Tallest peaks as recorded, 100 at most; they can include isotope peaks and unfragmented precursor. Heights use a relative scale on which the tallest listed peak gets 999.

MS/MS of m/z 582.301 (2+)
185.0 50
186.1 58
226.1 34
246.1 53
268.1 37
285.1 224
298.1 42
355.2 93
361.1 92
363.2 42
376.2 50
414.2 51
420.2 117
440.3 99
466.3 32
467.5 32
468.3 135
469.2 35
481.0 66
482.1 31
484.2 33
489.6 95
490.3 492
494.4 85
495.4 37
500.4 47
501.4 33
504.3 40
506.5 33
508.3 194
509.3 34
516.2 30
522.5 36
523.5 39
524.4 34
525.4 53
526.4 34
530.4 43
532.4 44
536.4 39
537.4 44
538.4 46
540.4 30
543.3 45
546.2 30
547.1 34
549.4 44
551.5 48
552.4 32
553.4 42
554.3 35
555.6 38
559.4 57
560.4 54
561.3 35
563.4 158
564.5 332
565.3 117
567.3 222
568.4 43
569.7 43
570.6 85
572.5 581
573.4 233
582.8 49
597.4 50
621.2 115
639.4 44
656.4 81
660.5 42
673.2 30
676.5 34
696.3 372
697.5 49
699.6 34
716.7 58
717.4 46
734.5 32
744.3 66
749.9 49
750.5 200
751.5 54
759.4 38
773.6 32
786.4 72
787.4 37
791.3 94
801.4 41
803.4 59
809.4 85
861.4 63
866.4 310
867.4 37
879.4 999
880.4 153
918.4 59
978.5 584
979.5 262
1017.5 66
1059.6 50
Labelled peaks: b2+ = 186.1, y2+ = 246.1, b3-NH3+ = 268.1, b3+ = 285.1, y3+ = 361.1, b4+ = 414.2, y7++ = 440.3, y8++ = 489.6, y4+ = 508.3, y4+ iso1 = 509.3, b5+ = 543.3, y5+ = 621.2, b6+ = 656.4, y6+ = 750.5, y6+ iso1 = 751.5, b7-NH3+ = 786.4, b7-NH3+ iso1 = 787.4, b7+ = 803.4, y7-H2O+ = 861.4, y7+ = 879.4, y7+ iso1 = 880.4, b8+ = 918.4, y8+ = 978.5, y8+ iso1 = 979.5, b9+ = 1017.5
Interpretation: NAVEEIFDVK
P(correct): 0.99
Mods: none; Formula: C52H82N12O18; Theoretical neutral mass: 1162.5870 Da; Share of listed intensity explained: 39%; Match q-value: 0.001; Observed mass: 1162.587 Da; Residues the ladder does not order: N1-A2

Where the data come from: Peptides were generated by digestion with trypsin. Precursors were fragmented using CID; instrument: LTQ Orbitrap Velos. The fragment scans are low resolution (about ±0.5 m/z).